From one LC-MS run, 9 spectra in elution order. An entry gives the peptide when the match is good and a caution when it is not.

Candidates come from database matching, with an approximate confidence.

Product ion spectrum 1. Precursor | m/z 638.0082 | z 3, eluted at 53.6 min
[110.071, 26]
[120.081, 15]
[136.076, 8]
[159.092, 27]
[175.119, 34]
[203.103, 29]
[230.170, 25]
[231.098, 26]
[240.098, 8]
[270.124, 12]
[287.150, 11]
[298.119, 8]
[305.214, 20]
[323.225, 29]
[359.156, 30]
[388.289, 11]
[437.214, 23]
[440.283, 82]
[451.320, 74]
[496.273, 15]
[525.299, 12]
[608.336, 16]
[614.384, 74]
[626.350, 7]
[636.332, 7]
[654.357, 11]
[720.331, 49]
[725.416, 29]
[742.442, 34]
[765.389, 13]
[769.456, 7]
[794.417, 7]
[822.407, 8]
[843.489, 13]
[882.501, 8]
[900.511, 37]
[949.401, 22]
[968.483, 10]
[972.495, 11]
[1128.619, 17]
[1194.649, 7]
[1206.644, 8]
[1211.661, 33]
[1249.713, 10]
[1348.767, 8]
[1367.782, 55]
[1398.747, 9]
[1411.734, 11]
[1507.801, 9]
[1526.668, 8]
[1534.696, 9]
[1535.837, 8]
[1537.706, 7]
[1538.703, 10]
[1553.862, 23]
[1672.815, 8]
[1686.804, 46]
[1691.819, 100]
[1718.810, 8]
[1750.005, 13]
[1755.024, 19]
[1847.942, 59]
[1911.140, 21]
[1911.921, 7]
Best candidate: (+304.21)-TEQWYGTQYK(+304.21)
How sure: 0.90
Close rivals: -
Ion assignments:
Y immonium: 136.076
W immonium: 159.092
intact tag: 305.214
y1: 451.320
y2: 614.384
y3-NH3: 725.416
y3: 742.442
y4: 843.489
y5-H2O: 882.501
y5: 900.511

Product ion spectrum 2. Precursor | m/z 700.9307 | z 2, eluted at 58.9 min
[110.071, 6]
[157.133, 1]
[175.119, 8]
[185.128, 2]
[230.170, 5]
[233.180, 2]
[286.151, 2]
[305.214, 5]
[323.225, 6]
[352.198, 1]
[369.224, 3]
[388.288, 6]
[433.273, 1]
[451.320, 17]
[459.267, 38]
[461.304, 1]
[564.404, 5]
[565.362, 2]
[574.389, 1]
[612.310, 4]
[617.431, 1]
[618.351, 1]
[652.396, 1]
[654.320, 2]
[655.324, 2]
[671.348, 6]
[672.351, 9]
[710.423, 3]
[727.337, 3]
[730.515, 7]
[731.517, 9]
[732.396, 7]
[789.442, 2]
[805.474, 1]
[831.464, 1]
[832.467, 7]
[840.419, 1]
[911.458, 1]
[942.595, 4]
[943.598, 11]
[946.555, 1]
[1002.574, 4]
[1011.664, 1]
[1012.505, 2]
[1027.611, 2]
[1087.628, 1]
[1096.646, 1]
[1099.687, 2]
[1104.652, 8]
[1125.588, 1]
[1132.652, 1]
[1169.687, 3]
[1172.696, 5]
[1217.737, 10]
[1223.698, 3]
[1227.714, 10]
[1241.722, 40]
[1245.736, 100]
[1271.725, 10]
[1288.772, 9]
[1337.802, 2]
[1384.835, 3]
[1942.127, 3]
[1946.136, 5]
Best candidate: unassigned

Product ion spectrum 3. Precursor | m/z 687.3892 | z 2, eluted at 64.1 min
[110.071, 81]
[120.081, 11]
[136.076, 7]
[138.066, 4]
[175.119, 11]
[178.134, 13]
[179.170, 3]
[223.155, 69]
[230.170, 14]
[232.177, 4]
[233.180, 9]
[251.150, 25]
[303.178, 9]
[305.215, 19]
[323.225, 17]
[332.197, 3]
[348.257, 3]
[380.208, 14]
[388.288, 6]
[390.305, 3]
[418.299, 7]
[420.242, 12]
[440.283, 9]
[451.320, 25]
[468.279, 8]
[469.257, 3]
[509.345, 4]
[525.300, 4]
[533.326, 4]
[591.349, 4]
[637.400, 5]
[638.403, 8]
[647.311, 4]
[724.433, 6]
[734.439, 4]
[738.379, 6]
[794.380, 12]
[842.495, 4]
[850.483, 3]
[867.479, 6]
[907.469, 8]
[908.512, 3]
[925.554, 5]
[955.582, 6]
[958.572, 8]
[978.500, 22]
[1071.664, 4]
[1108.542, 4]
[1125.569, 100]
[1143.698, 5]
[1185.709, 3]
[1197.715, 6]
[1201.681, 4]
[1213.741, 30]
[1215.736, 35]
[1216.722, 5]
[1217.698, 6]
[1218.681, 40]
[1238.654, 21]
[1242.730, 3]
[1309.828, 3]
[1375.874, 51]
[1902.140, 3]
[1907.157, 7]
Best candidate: none found

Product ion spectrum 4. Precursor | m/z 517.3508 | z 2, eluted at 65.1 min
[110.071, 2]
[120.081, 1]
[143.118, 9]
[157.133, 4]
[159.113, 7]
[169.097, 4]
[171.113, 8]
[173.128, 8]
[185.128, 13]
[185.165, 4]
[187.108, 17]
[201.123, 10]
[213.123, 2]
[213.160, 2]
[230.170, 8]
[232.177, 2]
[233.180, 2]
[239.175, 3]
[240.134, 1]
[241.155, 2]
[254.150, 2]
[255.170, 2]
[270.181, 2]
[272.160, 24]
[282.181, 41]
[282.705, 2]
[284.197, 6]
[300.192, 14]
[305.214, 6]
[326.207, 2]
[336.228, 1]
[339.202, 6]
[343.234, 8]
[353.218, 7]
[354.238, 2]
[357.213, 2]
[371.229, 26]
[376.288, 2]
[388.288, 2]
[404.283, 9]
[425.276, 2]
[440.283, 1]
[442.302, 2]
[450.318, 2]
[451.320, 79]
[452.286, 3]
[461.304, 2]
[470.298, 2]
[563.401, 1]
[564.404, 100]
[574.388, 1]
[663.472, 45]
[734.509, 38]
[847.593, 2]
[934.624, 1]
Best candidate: no confident match

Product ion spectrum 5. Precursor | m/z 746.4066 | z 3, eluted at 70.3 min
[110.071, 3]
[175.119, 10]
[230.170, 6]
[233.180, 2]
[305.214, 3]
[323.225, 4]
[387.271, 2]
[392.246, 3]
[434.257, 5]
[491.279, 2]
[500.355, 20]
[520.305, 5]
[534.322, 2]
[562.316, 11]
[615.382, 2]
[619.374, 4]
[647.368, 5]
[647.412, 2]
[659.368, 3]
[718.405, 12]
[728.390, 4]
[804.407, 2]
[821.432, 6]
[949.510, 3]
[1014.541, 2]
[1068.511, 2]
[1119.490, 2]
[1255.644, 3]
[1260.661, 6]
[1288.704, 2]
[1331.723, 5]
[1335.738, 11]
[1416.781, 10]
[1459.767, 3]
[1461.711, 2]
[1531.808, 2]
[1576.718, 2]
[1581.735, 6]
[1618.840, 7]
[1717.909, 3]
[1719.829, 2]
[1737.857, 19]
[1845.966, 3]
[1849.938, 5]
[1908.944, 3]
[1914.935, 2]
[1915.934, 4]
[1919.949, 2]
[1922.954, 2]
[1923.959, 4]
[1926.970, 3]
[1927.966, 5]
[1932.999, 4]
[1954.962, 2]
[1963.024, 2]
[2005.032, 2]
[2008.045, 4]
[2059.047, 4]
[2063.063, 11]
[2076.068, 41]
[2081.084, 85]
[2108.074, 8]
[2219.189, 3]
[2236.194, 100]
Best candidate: unknown

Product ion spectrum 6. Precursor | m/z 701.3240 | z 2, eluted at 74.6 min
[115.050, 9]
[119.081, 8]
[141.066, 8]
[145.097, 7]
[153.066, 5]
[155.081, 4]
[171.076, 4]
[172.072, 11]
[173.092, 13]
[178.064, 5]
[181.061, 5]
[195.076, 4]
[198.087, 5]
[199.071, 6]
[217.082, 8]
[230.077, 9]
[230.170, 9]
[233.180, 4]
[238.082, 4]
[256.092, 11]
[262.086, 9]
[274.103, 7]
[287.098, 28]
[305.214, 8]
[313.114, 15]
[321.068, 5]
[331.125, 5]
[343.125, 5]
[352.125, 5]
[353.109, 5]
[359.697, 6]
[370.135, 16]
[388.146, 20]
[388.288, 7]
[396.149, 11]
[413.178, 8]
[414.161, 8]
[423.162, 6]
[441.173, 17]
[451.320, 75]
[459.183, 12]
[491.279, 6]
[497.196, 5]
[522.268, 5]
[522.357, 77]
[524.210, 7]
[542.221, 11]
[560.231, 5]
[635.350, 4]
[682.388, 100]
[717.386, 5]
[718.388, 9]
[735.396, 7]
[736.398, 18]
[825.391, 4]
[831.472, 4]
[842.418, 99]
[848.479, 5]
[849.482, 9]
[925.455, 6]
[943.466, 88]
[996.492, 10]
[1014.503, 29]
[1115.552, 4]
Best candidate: unidentified

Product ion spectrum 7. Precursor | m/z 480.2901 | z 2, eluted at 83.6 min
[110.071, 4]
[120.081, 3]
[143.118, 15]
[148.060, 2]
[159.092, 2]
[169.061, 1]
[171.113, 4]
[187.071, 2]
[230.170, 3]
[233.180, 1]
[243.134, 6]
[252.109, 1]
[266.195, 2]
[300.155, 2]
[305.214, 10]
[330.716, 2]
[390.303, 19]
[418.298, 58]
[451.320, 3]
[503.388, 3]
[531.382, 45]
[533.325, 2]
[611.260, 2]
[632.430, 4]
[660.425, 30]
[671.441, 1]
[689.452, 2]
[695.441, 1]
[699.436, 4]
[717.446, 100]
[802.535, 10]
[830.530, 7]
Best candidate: no confident match

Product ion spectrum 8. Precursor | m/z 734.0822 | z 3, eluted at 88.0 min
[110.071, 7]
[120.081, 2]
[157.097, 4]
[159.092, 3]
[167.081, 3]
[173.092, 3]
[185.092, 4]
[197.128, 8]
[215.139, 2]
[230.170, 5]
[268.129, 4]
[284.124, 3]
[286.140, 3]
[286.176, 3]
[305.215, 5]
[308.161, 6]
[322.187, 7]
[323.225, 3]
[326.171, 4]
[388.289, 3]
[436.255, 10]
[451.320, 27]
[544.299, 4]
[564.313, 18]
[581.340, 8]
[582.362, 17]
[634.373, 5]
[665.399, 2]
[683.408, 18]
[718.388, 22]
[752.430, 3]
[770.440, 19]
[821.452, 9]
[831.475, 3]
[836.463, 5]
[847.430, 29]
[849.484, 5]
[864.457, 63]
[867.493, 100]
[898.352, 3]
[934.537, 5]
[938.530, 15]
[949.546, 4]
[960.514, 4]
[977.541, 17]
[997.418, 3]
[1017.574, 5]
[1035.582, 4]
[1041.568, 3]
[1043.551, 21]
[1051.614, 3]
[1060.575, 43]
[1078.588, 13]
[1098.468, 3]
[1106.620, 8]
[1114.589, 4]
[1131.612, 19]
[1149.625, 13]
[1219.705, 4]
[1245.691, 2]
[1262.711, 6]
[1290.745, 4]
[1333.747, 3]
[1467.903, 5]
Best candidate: (+304.21)-LGM(+15.99)LEERLVPM(+15.99)GSK(+304.21)
How sure: 0.35
Close rivals: -
Ion assignments:
intact tag: 305.215
y1: 451.320
y5-H2O: 821.452
y6: 938.530
y7: 1051.614
b7-H2O: 1131.612
b7: 1149.625
b8-NH3: 1245.691
b8: 1262.711

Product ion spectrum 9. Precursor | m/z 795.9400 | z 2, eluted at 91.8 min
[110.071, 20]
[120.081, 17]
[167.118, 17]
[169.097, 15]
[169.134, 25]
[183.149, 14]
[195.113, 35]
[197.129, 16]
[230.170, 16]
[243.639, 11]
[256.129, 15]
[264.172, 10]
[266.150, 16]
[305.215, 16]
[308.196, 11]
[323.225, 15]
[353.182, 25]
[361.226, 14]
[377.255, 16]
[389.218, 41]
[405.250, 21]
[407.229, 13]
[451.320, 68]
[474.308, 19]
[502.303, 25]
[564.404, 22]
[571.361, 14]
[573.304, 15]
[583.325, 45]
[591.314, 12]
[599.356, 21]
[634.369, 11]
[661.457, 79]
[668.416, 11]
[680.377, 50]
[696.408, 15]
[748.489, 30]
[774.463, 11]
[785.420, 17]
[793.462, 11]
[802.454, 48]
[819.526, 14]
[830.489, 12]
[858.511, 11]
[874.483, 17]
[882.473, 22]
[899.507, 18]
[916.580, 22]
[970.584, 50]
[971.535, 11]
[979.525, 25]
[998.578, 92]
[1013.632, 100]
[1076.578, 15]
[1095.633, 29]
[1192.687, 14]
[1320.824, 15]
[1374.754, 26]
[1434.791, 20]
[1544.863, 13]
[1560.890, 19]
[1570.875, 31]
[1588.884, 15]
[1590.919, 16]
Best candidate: unidentified

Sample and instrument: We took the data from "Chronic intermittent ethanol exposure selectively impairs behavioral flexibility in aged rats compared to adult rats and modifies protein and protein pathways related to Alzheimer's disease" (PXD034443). The biological material was derived from Rattus norvegicus. Conditions of this sample: material: hippocampus; time: young adult (8 weeks old at start); tmt mix: ethanol gavage and water gavage rats; fraction: 7. Protease: trypsin. Measurements were performed with Q Exactive HF as the instrument.